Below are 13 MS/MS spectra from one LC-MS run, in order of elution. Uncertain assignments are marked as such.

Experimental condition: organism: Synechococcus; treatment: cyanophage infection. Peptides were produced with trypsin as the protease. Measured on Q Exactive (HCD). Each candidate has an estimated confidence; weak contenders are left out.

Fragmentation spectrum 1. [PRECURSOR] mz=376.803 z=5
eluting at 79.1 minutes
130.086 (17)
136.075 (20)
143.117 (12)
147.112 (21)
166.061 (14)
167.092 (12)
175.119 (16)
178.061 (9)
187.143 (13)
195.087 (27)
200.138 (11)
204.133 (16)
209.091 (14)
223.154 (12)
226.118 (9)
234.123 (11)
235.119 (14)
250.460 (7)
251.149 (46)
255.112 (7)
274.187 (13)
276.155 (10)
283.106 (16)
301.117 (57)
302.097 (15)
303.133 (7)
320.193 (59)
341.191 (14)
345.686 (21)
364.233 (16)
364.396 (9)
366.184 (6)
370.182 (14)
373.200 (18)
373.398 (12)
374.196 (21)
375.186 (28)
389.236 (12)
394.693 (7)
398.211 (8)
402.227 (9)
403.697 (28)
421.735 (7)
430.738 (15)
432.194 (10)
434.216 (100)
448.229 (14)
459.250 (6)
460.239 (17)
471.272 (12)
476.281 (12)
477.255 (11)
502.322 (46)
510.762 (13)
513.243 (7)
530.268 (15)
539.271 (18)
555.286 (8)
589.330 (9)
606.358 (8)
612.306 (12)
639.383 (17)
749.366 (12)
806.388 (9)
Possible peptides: {"NKPHVNIGTIGHVDH[+57.0215]GK": "45%", "NKPHVNIGTIGHVD[+57.0215]HGK": "20%", "NKPHVNIGTIGH[+57.0215]VDHGK": "10%", "something else": "25%"}
Same sequence; the site is what is uncertain.
Precursor neutral mass: 1878.979 Da
Annotation, taking the likeliest candidate: 130.086 -> y1-NH3; 147.112 -> y1; 204.133 -> y2; 226.118 -> b2-NH3; 250.460 -> y6^3; 345.686 -> b6^2; 366.184 -> y6-H2O^2; 373.200 -> p-H2O^5; 373.398 -> p-NH3^5; 375.186 -> y6^2; 394.693 -> y7-H2O^2; 398.211 -> y3; 402.227 -> b7^2; 403.697 -> y7^2; 421.735 -> b8-H2O^2; 430.738 -> b8^2; 448.229 -> PHVN internal; 460.239 -> y8^2; 477.255 -> b4; 510.762 -> y9^2; 513.243 -> y4; 530.268 -> y10-H2O^2; 539.271 -> y10^2; 612.306 -> y5; 749.366 -> y6; 806.388 -> y7

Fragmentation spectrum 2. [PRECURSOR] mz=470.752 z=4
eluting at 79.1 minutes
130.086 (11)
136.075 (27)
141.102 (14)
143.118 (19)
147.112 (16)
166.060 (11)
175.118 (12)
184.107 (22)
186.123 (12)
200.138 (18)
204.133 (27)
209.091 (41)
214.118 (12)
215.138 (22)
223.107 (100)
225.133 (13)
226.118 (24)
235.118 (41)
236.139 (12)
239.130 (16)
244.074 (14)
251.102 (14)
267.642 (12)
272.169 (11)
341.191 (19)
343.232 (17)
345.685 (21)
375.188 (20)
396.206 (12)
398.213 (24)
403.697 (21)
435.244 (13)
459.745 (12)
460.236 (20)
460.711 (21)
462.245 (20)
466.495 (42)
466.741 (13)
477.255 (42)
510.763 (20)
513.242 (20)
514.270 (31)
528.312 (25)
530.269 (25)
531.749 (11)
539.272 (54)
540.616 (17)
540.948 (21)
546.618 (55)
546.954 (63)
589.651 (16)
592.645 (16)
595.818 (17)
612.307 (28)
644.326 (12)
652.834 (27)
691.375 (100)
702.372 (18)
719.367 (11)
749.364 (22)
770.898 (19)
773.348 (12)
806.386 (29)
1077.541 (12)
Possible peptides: {"NKPHVNIGTIGHVDH[+57.0215]GK": "60%", "NKPHVNIGTIGHVD[+57.0215]HGK": "15%", "something else": "25%"}
Same sequence; the site is what is uncertain.
Precursor neutral mass: 1878.979 Da
Annotation, taking the likeliest candidate: 130.086 -> y1-NH3; 147.112 -> y1; 186.123 -> y2-H2O; 204.133 -> y2; 214.118 -> VN internal; 215.138 -> TI internal; 225.133 -> b2-H2O; 226.118 -> b2-NH3; 235.118 -> PH internal; 239.130 -> b4^2; 345.685 -> b6^2; 375.188 -> y6^2; 398.213 -> y3; 403.697 -> y7^2; 460.236 -> y8^2; 466.495 -> p-NH3^4; 466.741 -> p-NH3^4 isotope; 477.255 -> b4; 510.763 -> y9^2; 513.242 -> y4; 514.270 -> y14^3; 530.269 -> y10-H2O^2; 539.272 -> y10^2; 546.618 -> y15^3; 546.954 -> y15^3 isotope; 595.818 -> y11^2; 612.307 -> y5; 644.326 -> y12-NH3^2; 652.834 -> y12^2; 702.372 -> y13^2; 749.364 -> y6; 770.898 -> y14^2; 806.386 -> y7; 1077.541 -> y10

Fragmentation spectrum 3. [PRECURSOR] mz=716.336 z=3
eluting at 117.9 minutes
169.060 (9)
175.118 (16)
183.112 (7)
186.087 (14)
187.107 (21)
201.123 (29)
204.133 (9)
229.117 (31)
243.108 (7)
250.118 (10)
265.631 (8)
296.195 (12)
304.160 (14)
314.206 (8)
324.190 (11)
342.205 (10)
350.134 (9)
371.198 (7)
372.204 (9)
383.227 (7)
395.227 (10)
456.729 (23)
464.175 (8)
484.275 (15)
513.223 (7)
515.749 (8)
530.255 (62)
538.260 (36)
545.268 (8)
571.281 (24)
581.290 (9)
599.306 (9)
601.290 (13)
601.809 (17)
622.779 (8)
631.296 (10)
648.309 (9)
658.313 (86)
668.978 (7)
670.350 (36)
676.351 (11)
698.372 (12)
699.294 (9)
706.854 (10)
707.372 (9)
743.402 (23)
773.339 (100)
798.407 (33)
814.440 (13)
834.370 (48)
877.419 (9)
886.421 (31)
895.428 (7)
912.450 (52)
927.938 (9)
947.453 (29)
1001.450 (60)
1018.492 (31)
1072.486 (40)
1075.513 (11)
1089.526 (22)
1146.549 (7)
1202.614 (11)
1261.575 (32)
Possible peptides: {"K[+57.0215]GQAEVQNYADIDGAPEER": "55%", "[+57.0215]-KGQAEVQNYADIDGAPEER": "10%", "something else": "35%"}
Same sequence; the site is what is uncertain.
Precursor neutral mass: 2145.986 Da
Annotation, taking the likeliest candidate: 175.118 -> y1; 186.087 -> GQ internal; 201.123 -> EV-CO internal; 229.117 -> EV internal; 243.108 -> QN internal; 265.631 -> y4^2; 304.160 -> y2; 350.134 -> YAD internal; 456.729 -> b8^2; 464.175 -> NYAD internal; 513.223 -> y4-NH3; 530.255 -> y4; 538.260 -> b9^2; 571.281 -> b5; 601.290 -> y5; 622.779 -> b11-NH3^2; 631.296 -> b11^2; 658.313 -> y6; 670.350 -> b6; 773.339 -> y7; 798.407 -> b7; 886.421 -> y8; 895.428 -> b8-NH3; 912.450 -> b8; 1001.450 -> y9; 1072.486 -> y10; 1075.513 -> b9; 1146.549 -> b10; 1261.575 -> b11

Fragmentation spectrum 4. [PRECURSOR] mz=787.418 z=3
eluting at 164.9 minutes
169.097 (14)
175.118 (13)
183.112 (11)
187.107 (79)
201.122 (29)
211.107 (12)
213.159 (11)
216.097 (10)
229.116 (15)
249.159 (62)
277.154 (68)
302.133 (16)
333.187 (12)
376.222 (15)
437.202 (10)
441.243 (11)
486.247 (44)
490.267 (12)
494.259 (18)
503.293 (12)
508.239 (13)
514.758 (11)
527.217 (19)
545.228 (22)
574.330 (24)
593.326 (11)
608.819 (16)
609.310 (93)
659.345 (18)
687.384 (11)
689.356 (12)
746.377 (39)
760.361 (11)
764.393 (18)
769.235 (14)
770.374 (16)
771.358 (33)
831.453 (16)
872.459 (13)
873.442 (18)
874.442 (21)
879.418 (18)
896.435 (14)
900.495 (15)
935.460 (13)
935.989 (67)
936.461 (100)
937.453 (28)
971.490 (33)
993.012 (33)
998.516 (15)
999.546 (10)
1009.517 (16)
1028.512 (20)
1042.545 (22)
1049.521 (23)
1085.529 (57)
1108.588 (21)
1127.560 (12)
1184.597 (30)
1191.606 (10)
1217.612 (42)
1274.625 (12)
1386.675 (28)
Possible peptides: {"YLVNPTGK[+57.0215]FVVGGPQGDAGLTGR": "65%", "something else": "35%"}
Precursor neutral mass: 2359.232 Da
Annotation: 175.118 -> y1; 249.159 -> a2; 277.154 -> b2; 333.187 -> y3; 376.222 -> b3; 441.243 -> PTGK[+57.0215] internal; 486.247 -> y10^2; 490.267 -> b4; 503.293 -> y5; 514.758 -> y11^2; 574.330 -> y6; 687.384 -> PTGK[+57.0215]FV internal; 689.356 -> y7; 746.377 -> y8; 874.442 -> y9; 935.989 -> y19^2; 971.490 -> y10; 993.012 -> y20^2; 1028.512 -> y11; 1042.545 -> y21^2; 1085.529 -> y12; 1184.597 -> y13

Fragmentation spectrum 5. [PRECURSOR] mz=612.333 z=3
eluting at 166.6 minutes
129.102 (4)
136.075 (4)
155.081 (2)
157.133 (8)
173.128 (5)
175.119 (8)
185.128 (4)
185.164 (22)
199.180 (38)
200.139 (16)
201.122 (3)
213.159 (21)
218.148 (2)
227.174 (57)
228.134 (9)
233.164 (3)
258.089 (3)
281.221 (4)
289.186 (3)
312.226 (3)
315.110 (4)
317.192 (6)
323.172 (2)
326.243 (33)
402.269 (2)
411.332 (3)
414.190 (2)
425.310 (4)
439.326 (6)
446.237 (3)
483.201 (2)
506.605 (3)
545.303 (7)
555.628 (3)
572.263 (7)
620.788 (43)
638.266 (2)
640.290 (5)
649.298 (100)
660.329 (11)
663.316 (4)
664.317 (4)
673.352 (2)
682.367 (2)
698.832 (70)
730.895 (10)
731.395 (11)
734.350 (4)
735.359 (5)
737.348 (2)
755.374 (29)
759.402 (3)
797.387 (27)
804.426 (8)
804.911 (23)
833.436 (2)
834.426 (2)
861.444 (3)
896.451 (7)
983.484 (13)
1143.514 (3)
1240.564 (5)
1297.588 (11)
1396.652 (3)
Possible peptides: {"LLVIVGPC[+57.0215]SVHDIAS[+27.9949]AR": "85%", "something else": "15%"}
Bonds covered: 13 of 16 | Precursor neutral mass: 1833.977 Da
Annotation: 155.081 -> GP internal; 157.133 -> IA-CO internal; 175.119 -> y1; 185.128 -> IA internal; 185.164 -> LV-CO internal; 199.180 -> a2; 213.159 -> LV internal; 227.174 -> b2; 258.089 -> PC[+57.0215] internal; 312.226 -> VIV internal; 315.110 -> GPC[+57.0215] internal; 326.243 -> b3; 411.332 -> a4; 425.310 -> LVIV internal; 439.326 -> b4; 545.303 -> y5; 572.263 -> y10^2; 620.788 -> y11^2; 640.290 -> y12-H2O^2; 649.298 -> y12^2; 660.329 -> y6; 698.832 -> y13^2; 755.374 -> y14^2; 797.387 -> y7; 804.911 -> y15^2; 861.444 -> y16^2; 896.451 -> y8; 983.484 -> y9; 1143.514 -> y10; 1240.564 -> y11; 1297.588 -> y12; 1396.652 -> y13

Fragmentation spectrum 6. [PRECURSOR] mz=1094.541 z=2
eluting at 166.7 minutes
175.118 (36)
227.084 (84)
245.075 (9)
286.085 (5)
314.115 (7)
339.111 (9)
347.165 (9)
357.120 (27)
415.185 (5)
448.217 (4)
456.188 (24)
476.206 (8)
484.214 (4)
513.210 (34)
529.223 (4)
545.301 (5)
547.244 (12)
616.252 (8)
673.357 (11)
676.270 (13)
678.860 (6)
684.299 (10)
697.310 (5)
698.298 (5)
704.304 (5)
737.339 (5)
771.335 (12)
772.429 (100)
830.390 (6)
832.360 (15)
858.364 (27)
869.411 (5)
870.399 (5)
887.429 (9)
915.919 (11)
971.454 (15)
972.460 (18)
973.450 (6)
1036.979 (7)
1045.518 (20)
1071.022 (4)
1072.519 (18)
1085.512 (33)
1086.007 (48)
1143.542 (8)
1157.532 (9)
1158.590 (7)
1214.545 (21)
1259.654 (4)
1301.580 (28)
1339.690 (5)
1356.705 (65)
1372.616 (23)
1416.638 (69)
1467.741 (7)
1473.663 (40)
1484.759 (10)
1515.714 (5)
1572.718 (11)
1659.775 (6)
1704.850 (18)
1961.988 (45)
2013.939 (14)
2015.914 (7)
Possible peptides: no reliable match
Precursor neutral mass: 2187.067 Da

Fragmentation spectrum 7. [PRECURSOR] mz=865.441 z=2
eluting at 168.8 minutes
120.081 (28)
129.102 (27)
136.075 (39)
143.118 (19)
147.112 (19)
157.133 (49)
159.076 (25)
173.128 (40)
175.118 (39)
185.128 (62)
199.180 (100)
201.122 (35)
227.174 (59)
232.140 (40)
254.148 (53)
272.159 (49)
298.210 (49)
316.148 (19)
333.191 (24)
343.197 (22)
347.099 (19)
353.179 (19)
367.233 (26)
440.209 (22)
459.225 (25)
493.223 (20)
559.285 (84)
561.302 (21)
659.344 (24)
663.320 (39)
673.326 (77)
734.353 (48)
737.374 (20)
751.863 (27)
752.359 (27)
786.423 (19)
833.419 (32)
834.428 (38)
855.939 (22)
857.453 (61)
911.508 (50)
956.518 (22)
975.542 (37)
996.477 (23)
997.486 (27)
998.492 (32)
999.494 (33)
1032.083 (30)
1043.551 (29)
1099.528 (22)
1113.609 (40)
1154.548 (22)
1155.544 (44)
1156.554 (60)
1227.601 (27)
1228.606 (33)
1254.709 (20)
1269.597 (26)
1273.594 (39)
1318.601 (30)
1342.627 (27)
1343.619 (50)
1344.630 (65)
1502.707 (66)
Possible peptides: {"LIALYDDNHITIDGR at M+1": "90%"}
Bonds covered: 7 of 14 | Precursor neutral mass: 1728.867 Da (M+1 peak)
Annotation: 136.075 -> immonium Y; 175.118 -> y1; 199.180 -> a2; 227.174 -> b2; 232.140 -> y2; 298.210 -> b3; 561.302 -> y5; 751.863 -> y13^2; 752.359 -> y13^2 isotope; 855.939 -> p-H2O^2; 1155.544 -> y10; 1156.554 -> y10 isotope; 1318.601 -> y11; 1502.707 -> y13

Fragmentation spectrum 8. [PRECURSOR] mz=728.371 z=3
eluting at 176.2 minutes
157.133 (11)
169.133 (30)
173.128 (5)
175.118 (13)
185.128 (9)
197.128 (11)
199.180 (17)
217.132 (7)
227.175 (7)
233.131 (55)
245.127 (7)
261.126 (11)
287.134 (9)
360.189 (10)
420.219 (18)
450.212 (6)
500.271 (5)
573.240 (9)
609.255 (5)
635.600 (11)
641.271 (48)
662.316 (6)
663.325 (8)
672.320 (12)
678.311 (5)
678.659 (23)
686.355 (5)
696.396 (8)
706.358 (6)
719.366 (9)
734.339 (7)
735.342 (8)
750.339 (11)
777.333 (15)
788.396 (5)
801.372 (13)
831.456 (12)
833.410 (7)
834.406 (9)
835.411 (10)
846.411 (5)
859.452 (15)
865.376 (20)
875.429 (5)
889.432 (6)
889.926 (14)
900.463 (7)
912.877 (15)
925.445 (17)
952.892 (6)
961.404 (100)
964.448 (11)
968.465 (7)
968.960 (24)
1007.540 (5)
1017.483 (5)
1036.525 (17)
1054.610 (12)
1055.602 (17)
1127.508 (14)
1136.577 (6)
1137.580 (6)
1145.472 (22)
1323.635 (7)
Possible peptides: {"IAVTDPVYPVYVDSNVM[+15.9949]AGR at M+1": "90%"}
Bonds covered: 10 of 19 | Precursor neutral mass: 2182.091 Da (M+1 peak)
Annotation: 157.133 -> a2; 175.118 -> y1; 185.128 -> b2; 450.212 -> y4; 500.271 -> b5; 662.316 -> y12^2; 663.325 -> y6; 686.355 -> y7-CH4SO; 696.396 -> b7; 735.342 -> y13-NH3^2; 831.456 -> a8; 859.452 -> b8; 865.376 -> y8; 964.448 -> y9; 1127.508 -> y10; 1323.635 -> y12

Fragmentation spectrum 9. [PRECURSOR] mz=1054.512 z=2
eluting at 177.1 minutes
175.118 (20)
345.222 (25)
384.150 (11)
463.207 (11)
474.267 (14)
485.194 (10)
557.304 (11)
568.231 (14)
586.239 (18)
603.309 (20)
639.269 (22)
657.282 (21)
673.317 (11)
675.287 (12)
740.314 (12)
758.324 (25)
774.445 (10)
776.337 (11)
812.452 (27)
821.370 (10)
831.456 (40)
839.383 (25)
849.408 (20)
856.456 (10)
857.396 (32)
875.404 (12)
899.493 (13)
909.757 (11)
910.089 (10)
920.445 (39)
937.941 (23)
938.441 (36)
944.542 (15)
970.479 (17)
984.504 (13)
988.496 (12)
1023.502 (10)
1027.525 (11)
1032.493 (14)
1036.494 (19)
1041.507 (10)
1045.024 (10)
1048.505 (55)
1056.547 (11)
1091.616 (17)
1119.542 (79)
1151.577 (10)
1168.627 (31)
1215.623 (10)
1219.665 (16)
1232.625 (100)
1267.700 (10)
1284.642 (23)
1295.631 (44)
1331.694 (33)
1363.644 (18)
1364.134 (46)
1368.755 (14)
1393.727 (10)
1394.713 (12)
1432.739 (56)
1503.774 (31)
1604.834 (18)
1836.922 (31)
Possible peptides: {"AGDGTTTATVLAQAM[+15.9949]VEEGLR at M+1": "90%"}
Bonds covered: 13 of 20 | Precursor neutral mass: 2107.009 Da (M+1 peak)
Annotation: 175.118 -> y1; 345.222 -> y3; 384.150 -> b5-H2O; 474.267 -> y4; 485.194 -> b6-H2O; 586.239 -> b7-H2O; 603.309 -> y5; 657.282 -> b8-H2O; 675.287 -> b8; 758.324 -> b9-H2O; 776.337 -> b9; 849.408 -> y7; 857.396 -> b10-H2O; 875.404 -> b10; 920.445 -> y8; 970.479 -> b11-H2O; 984.504 -> y9-CH4SO; 988.496 -> b11; 1041.507 -> b12-H2O; 1048.505 -> y9; 1119.542 -> y10; 1168.627 -> y11-CH4SO; 1232.625 -> y11; 1267.700 -> y12-CH4SO; 1331.694 -> y12; 1432.739 -> y13; 1503.774 -> y14; 1604.834 -> y15

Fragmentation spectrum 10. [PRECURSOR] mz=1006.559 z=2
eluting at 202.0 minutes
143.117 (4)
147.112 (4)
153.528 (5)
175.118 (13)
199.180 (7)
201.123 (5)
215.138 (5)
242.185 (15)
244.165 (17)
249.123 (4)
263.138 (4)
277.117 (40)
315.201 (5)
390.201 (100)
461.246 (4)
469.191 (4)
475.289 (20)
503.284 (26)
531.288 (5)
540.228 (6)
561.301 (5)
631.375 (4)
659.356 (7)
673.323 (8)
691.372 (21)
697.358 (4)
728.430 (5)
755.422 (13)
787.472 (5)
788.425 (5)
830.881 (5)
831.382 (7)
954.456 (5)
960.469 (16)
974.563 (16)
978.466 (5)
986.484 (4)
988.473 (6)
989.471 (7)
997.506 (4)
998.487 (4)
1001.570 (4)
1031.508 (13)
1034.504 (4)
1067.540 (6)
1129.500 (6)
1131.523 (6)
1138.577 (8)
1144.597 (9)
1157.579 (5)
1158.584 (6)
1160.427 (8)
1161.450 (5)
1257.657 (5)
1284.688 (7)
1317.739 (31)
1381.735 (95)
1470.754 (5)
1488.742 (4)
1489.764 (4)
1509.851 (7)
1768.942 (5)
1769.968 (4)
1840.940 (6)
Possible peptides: {"FELIKPPADVDVLM[+15.9949]IAPK": "98%"}
Bonds covered: 10 of 17 | Precursor neutral mass: 2011.103 Da
Annotation: 147.112 -> y1; 242.185 -> IK internal; 244.165 -> y2; 249.123 -> a2; 277.117 -> b2; 315.201 -> y3; 390.201 -> b3; 475.289 -> a4; 503.284 -> b4; 631.375 -> b5; 691.372 -> y13^2; 728.430 -> b6; 755.422 -> y14^2; 787.472 -> y7; 974.563 -> p-CH4SO^2; 1001.570 -> y9; 1284.688 -> y12; 1317.739 -> y13-CH4SO; 1381.735 -> y13; 1768.942 -> b16

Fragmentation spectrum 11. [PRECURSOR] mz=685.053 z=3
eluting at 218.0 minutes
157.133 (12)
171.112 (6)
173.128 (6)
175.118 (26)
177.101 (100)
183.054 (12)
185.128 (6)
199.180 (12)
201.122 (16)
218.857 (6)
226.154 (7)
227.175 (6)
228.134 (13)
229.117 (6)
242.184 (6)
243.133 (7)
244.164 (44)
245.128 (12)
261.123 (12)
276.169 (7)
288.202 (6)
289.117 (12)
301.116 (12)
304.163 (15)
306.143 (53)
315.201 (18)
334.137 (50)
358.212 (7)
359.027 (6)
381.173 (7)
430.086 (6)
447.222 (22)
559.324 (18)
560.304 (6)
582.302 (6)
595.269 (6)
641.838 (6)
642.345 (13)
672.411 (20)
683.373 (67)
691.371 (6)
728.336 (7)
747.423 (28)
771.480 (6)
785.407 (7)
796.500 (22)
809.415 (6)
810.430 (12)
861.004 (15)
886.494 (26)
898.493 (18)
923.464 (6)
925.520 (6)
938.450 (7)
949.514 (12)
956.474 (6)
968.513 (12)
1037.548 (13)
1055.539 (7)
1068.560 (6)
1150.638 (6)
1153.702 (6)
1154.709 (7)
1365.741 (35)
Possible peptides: {"[+57.0215]-FELIKPPADVDVLMIAPK": "60%", "FE[+57.0215]LIKPPADVDVLMIAPK": "10%", "something else": "30%"}
Same sequence; the site is what is uncertain.
Precursor neutral mass: 2052.137 Da
Annotation, taking the likeliest candidate: 157.133 -> IA-CO internal; 177.101 -> a1; 185.128 -> IA internal; 199.180 -> LI-CO internal; 226.154 -> y2-H2O; 227.175 -> LI internal; 242.184 -> IK internal; 243.133 -> EL internal; 244.164 -> y2; 306.143 -> a2; 315.201 -> y3; 334.137 -> b2; 358.212 -> LMI internal; 381.173 -> PPAD internal; 447.222 -> b3; 559.324 -> y5; 560.304 -> b4; 595.269 -> PPADVD internal; 641.838 -> b11^2; 672.411 -> y6; 683.373 -> y13^2; 691.371 -> b12^2; 747.423 -> y14^2; 771.480 -> y7; 886.494 -> y8; 1068.560 -> b9; 1365.741 -> y13

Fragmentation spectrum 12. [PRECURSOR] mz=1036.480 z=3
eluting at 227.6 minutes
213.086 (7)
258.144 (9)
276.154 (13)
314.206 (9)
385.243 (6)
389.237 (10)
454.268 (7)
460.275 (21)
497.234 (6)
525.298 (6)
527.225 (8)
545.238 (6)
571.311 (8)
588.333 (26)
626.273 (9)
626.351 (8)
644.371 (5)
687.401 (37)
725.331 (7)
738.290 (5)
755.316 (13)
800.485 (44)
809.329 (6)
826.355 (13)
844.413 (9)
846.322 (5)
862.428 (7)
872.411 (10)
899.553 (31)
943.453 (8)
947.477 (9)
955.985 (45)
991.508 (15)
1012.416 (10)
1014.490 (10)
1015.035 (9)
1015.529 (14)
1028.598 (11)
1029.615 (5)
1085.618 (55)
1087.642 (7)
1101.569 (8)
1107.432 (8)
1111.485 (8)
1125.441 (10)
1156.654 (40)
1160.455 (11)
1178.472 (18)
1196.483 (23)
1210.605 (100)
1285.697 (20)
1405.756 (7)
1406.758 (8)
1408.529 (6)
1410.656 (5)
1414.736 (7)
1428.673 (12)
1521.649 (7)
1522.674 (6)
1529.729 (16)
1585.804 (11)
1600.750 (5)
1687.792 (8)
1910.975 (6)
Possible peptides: {"GMSTSVGDEGGFAPDLGNEEAGEVLVQAIEK at M+1": "90%"}
Bonds covered: 15 of 30 | Precursor neutral mass: 3106.418 Da (M+1 peak)
Annotation: 213.086 -> PD internal; 258.144 -> y2-H2O; 276.154 -> y2; 389.237 -> y3; 460.275 -> y4; 497.234 -> PDLGN internal; 545.238 -> b6-H2O; 571.311 -> y5-NH3; 588.333 -> y5; 626.273 -> PDLGNE internal; 687.401 -> y6; 800.485 -> y7; 846.322 -> b9-H2O; 899.553 -> y8; 947.477 -> y18-NH3^2; 955.985 -> y18^2; 991.508 -> y19^2; 1028.598 -> y9; 1085.618 -> y10; 1107.432 -> b12-H2O; 1125.441 -> b12; 1156.654 -> y11; 1178.472 -> b13-H2O; 1196.483 -> b13; 1285.697 -> y12; 1414.736 -> y13; 1521.649 -> b16; 1585.804 -> y15; 1910.975 -> y18

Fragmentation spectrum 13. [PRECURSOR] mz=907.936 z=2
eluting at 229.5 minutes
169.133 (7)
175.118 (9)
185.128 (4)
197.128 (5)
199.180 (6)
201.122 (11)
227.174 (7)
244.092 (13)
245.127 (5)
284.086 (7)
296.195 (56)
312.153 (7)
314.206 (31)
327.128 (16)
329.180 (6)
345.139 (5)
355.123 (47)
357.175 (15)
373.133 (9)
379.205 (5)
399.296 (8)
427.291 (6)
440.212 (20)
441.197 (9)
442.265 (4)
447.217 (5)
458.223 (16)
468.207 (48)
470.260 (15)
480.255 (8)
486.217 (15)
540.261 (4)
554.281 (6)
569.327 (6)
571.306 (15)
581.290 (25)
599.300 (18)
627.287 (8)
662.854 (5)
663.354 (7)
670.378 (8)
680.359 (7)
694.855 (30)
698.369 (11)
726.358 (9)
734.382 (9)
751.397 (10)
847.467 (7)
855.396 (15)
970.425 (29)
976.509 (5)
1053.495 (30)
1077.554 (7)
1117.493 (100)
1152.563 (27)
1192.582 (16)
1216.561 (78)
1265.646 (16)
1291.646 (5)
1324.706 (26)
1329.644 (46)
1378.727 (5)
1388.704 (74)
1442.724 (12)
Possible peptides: {"EN[+0.9840]GALLVFDEVM[+15.9949]TGFR": "80%", "something else": "20%"}
Precursor neutral mass: 1813.857 Da
Annotation: 175.118 -> y1; 185.128 -> AL internal; 199.180 -> LL-CO internal; 227.174 -> LL internal; 244.092 -> N[+0.9840]GA internal; 284.086 -> b3-H2O; 345.139 -> a4; 355.123 -> b4-H2O; 357.175 -> N[+0.9840]GAL internal; 373.133 -> b4; 379.205 -> y3; 458.223 -> a5; 468.207 -> b5-H2O; 480.255 -> y4; 486.217 -> b5; 571.306 -> a6; 581.290 -> b6-H2O; 599.300 -> b6; 627.287 -> y5; 670.378 -> a7; 680.359 -> b7-H2O; 698.369 -> b7; 726.358 -> y6; 855.396 -> y7; 970.425 -> y8; 1053.495 -> y9-CH4SO; 1117.493 -> y9; 1152.563 -> y10-CH4SO; 1216.561 -> y10; 1265.646 -> y11-CH4SO; 1329.644 -> y11; 1378.727 -> y12-CH4SO; 1442.724 -> y12